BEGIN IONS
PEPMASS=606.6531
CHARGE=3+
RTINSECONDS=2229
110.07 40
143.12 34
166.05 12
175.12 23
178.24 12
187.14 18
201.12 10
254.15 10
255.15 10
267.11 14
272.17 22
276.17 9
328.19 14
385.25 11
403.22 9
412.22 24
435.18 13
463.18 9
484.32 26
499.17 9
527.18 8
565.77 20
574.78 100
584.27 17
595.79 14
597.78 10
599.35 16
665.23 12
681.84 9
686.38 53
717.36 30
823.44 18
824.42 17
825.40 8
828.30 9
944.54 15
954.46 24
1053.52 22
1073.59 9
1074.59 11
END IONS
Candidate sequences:
#1 GITIATAHVEYETEKR [99%]
Modified residues: none; Mass error: +3.0 ppm; Explained intensity: 30%; Neutral mass: 1816.937 Da
Interpreted peaks:
- 175.12: y1+
- 954.46: y7+
- 1053.52: y8+
- 595.79: y9++
- 681.84: y11++
- 717.36: y12++
- 824.42: y14++
- 254.15: b3-H2O+
- 143.12: a2+
- 110.07: immonium H

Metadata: Sample organism: Moorella thermoacetica ATCC 39073. Digestion: trypsin. Spectra were acquired by HCD fragmentation; the instrument was Orbitrap Fusion Lumos.